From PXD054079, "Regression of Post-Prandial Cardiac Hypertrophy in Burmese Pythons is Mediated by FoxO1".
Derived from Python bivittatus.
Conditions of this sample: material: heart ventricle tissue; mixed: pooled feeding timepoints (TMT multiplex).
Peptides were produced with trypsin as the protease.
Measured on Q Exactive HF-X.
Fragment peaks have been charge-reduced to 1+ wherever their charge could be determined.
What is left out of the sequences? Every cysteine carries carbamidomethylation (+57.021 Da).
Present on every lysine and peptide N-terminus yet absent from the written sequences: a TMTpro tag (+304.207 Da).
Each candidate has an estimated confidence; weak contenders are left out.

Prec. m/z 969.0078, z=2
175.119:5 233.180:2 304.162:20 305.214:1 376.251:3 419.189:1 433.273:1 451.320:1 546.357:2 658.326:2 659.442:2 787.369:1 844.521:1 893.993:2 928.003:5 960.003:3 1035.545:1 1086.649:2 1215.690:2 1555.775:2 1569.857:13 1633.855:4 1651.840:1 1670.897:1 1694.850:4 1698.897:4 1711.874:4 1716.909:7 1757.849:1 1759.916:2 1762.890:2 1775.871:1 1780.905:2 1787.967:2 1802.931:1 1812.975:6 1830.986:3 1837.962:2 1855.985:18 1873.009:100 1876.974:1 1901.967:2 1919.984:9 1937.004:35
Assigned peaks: 175.119 [y_1] | 304.162 [y_2] | 305.214 [whole tag] | 376.251 [b_1] | 419.189 [y_3] | 433.273 [b_2] | 546.357 [b_3] | 658.326 [y_5-CH4SO] | 659.442 [b_4] | 787.369 [y_6-CH4SO] | 844.521 [b_6] | 960.003 [p-H2O++] | 1086.649 [b_8] | 1215.690 [b_9] | 1569.857 [b_12-CH4SO] | 1633.855 [b_12] | 1698.897 [b_13-CH4SO] | 1762.890 [b_13] | 1937.004 [p]
Potential peptides:
- AGLLGQLEEM(ox)RDER	almost certain
Modifications: oxidation on M10 | Precursor error: +0.1 ppm | Intensity explained: 37% | Bond coverage: 10 of 13 | From protein: Myosin-6 (LOC103065347, A0A9F5JBQ6) | Protein positions: 741-754 | Organism: Python bivittatus | Neutral mass: 1936.001 Da | Order taken from the database: G5-Q6, L7-E8, M10-R11